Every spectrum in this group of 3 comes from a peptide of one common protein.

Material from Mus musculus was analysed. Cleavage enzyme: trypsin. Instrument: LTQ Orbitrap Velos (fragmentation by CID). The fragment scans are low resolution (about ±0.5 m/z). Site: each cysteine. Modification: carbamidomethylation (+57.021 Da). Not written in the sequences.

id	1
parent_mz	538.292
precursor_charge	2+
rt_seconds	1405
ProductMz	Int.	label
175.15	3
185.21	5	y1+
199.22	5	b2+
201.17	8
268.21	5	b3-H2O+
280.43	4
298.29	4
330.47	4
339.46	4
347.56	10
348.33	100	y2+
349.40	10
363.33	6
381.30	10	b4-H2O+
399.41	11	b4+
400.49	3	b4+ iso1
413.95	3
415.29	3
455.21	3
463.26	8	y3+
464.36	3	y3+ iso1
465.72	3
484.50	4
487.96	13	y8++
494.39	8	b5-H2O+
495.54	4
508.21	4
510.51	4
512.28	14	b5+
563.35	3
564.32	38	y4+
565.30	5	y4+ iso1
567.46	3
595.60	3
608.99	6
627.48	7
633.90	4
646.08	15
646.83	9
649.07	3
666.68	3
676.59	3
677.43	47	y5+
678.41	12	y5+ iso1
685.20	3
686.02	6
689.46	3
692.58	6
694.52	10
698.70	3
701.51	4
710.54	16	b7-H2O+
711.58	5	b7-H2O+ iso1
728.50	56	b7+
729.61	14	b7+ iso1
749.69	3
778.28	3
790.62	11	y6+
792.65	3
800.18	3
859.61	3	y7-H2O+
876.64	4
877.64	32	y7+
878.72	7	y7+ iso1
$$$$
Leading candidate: TPSLITDYR(+10.01) [99%]

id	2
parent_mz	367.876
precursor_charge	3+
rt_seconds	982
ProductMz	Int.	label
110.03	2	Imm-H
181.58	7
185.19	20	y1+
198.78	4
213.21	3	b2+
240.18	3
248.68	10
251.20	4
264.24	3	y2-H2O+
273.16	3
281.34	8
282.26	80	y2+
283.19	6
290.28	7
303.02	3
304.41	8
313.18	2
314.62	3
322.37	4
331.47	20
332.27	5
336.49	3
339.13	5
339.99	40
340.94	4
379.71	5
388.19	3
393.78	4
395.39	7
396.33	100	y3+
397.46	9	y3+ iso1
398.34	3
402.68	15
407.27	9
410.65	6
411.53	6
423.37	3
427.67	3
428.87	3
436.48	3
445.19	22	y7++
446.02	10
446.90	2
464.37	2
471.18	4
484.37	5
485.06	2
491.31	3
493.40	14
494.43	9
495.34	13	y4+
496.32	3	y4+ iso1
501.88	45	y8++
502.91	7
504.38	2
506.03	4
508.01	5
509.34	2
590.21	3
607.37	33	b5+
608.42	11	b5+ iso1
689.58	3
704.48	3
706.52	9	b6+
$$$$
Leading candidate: VIHEQVNPR(+10.01) [99%]

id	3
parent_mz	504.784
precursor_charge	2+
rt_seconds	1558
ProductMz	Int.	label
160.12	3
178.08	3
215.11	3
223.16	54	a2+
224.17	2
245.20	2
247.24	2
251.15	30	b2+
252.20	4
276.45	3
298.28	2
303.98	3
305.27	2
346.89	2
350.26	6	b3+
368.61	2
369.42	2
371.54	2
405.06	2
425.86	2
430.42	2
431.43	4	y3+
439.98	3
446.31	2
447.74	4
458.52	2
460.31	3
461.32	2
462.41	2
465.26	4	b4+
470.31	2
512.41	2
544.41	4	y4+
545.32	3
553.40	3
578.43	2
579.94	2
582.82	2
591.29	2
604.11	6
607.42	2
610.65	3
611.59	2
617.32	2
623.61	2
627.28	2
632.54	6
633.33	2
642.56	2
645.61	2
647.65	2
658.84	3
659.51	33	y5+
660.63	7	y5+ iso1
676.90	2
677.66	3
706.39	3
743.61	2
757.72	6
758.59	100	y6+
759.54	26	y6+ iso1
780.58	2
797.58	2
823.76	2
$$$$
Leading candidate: SYVDLYLK(+8.01) [98%]

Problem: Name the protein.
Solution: DNA topoisomerase 2-alpha (Top2a, Q01320).